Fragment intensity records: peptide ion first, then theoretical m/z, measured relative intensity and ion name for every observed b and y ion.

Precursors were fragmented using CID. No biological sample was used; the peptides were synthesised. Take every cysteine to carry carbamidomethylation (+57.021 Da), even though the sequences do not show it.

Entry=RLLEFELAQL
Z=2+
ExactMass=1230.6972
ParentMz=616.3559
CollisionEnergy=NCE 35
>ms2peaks
260.16   130 = y2
331.20   80 = y3
383.28   30 = b3
394.72   10 = b6^2
444.28   60 = y4
451.26   290 = b7^2
486.78   909 = b8^2
512.32   110 = b4
550.81   999 = b9^2
573.32   60 = y5
659.39   110 = b5
720.39   50 = y6
788.43   250 = b6
849.44   20 = y7
901.51   490 = b7
972.55   460 = b8
1100.61   70 = b9

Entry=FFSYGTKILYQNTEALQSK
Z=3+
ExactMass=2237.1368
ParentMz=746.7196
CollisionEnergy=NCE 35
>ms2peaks
234.14   10 = y2
295.14   90 = b2
362.20   30 = y3
382.18   40 = b3
475.29   40 = y4
509.76   30 = y9^2
529.29   20 = b9^2
545.24   10 = b4
546.32   80 = y5
591.29   80 = y10^2
602.26   20 = b5
610.82   20 = b10^2
647.84   10 = y11^2
674.85   40 = b11^2
675.37   160 = y6
703.31   20 = b6
704.38   30 = y12^2
731.87   30 = b12^2
768.43   40 = y13^2
776.41   80 = y7
782.40   30 = b13^2
818.95   60 = y14^2
831.40   20 = b7
847.46   220 = y15^2
882.44   50 = b15^2
890.46   120 = y8
928.99   190 = y16^2
938.98   50 = b16^2
944.49   30 = b8
972.51   999 = y17^2
1003.01   70 = b17^2
1018.52   50 = y9
1046.04   40 = y18^2
1057.57   90 = b9
1181.58   40 = y10
1220.64   40 = b10
1348.69   10 = b11

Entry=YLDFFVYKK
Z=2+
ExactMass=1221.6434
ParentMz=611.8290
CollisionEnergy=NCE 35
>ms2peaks
275.21   20 = y2
277.15   160 = b2
392.18   220 = b3
416.24   30 = y6^2
438.27   100 = y3
473.76   160 = y7^2
530.30   120 = y8^2
537.34   100 = y4
538.78   30 = b8^2
539.25   20 = b4
684.41   220 = y5
686.32   50 = b5
785.39   90 = b6
831.48   380 = y6
946.50   999 = y7
948.45   80 = b7
1059.59   60 = y8
1076.55   30 = b8

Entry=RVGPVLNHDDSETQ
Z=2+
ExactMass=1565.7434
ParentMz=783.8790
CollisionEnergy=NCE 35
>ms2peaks
248.12   80 = y2
256.18   50 = b2
313.20   20 = b3
368.73   30 = b7^2
377.17   40 = y3
437.26   30 = b8^2
464.20   40 = y4
509.32   60 = b5
552.28   629 = b10^2
579.23   50 = y5
595.80   120 = b11^2
622.40   579 = b6
627.78   30 = y11^2
660.32   649 = b12^2
694.25   60 = y6
705.83   150 = y13^2
710.84   999 = b13^2
736.45   380 = b7
831.31   160 = y7
873.51   170 = b8
945.35   180 = y8
988.53   200 = b9
1058.44   80 = y9
1103.56   220 = b10
1190.59   80 = b11
1254.56   20 = y11
1311.58   60 = y12
1319.63   160 = b12
1420.68   30 = b13

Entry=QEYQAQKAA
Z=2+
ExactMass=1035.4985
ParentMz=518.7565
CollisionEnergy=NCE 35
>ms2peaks
161.09   50 = y2
258.11   90 = b2
289.19   390 = y3
308.67   10 = y6^2
390.21   120 = y7^2
417.25   140 = y4
421.17   140 = b3
438.71   190 = b7^2
454.73   20 = y8^2
474.23   999 = b8^2
488.28   340 = y5
549.23   30 = b4
616.34   100 = y6
620.27   80 = b5
748.33   190 = b6
779.40   250 = y7
876.42   80 = b7
908.45   20 = y8
947.46   10 = b8

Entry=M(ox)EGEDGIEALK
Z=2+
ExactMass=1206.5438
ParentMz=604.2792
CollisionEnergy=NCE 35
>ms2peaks
260.20   150 = y2
277.09   280 = b2
287.18   20 = y5^2
315.69   10 = y6^2
331.23   250 = y3
334.11   130 = b3
373.21   20 = y7^2
437.73   20 = y8^2
460.28   380 = y4
463.15   190 = b4
466.24   40 = y9^2
530.76   80 = y10^2
573.36   170 = y5
578.18   260 = b5
630.38   440 = y6
635.20   40 = b6
745.41   519 = y7
748.28   110 = b7
874.45   160 = y8
877.32   110 = b8
931.47   999 = y9
948.36   150 = b9
1060.52   120 = y10
1061.45   270 = b10

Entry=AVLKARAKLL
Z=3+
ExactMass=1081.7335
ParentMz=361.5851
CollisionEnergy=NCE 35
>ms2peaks
132.10   10 = y1
171.11   90 = b2
242.17   10 = b5^2
245.19   20 = y2
336.23   30 = y6^2
355.74   160 = b7^2
400.28   140 = y7^2
419.78   30 = b8^2
456.82   999 = y8^2
476.33   60 = b9^2
506.36   100 = y9^2
671.46   20 = y6

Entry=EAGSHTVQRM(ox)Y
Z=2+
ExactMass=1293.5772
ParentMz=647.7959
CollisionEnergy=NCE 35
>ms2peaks
241.60   20 = b5^2
292.13   20 = b6^2
329.12   80 = y2
345.14   10 = b4
475.73   340 = y7^2
482.20   390 = b5
483.74   390 = b9^2
485.22   470 = y3
519.25   20 = y8^2
547.76   110 = y9^2
557.26   999 = b10^2
583.25   529 = b6
613.28   749 = y4
682.32   280 = b7
712.34   629 = y5
810.37   230 = b8
813.39   749 = y6
950.45   110 = y7
966.48   60 = b9
1094.50   10 = y9

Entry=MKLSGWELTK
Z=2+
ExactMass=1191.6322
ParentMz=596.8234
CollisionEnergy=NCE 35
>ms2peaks
248.16   20 = y2
260.14   190 = b2
361.24   50 = y3
373.23   190 = b3
460.26   60 = b4
490.29   40 = y4
517.28   20 = b5
531.30   210 = y9^2
676.37   40 = y5
703.36   30 = b6
733.39   190 = y6
820.42   579 = y7
832.40   40 = b7
933.50   999 = y8
945.49   50 = b8
1046.53   70 = b9
1061.60   50 = y9

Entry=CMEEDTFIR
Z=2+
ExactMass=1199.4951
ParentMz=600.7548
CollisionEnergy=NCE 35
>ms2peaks
175.12   71 = y1
288.20   95 = y2
292.08   309 = b2
326.18   71 = y5^2
421.12   285 = b3
435.27   214 = y3
455.22   143 = y7^2
520.74   71 = y8^2
536.32   309 = y4
550.16   214 = b4
651.35   380 = y5
665.19   143 = b5
766.24   71 = b6
780.39   500 = y6
909.43   999 = y7
913.31   71 = b7
1026.39   119 = b8
1040.47   24 = y8

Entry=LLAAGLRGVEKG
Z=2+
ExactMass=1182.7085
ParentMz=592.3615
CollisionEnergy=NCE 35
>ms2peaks
204.13   90 = y2
227.18   240 = b2
298.21   160 = b3
333.18   70 = y3
348.23   20 = b7^2
369.25   40 = b4
408.24   100 = y8^2
426.27   40 = b5
432.25   20 = y4
443.76   120 = y9^2
479.28   999 = y10^2
489.27   110 = y5
490.80   30 = b10^2
535.82   450 = y11^2
539.36   30 = b6
554.85   200 = b11^2
645.37   100 = y6
695.46   140 = b7
752.48   30 = b8
758.45   100 = y7
815.47   420 = y8
851.55   380 = b9
886.51   300 = y9
957.55   649 = y10
980.59   619 = b10
1070.63   20 = y11

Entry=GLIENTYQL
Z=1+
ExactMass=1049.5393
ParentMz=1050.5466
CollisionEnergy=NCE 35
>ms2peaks
413.24   23 = b4
423.22   46 = y3
524.27   70 = y4
527.28   70 = b5
628.33   325 = b6
638.31   139 = y5
767.36   209 = y6
791.39   604 = b7
880.44   163 = y7
919.45   999 = b8

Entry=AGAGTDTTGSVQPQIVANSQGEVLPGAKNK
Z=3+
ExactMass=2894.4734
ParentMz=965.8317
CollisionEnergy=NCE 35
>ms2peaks
473.20   30 = b6
506.79   20 = y10^2
574.25   30 = b7
614.36   300 = y6
671.36   30 = y13^2
675.29   60 = b8
706.88   70 = y14^2
727.45   90 = y7
732.32   20 = b9
756.41   150 = y15^2
812.95   50 = y16^2
819.35   20 = b10
826.51   50 = y8
876.98   20 = y17^2
918.42   60 = b11
925.51   589 = y18^2
955.56   30 = y9
989.54   190 = y19^2
1012.58   70 = y10
1039.07   250 = y20^2
1046.47   120 = b12
1082.59   280 = y21^2
1111.10   999 = y22^2
1140.64   20 = y11
1161.62   559 = y23^2
1212.15   500 = y24^2
1227.67   30 = y12
1269.66   400 = y25^2
1271.59   20 = b14
1320.19   110 = y26^2
1341.71   30 = y13
1348.70   50 = y27^2
1384.21   10 = y28^2
1384.67   60 = b15
1412.75   30 = y14
1483.74   40 = b16
1511.82   20 = y15
1554.78   20 = b17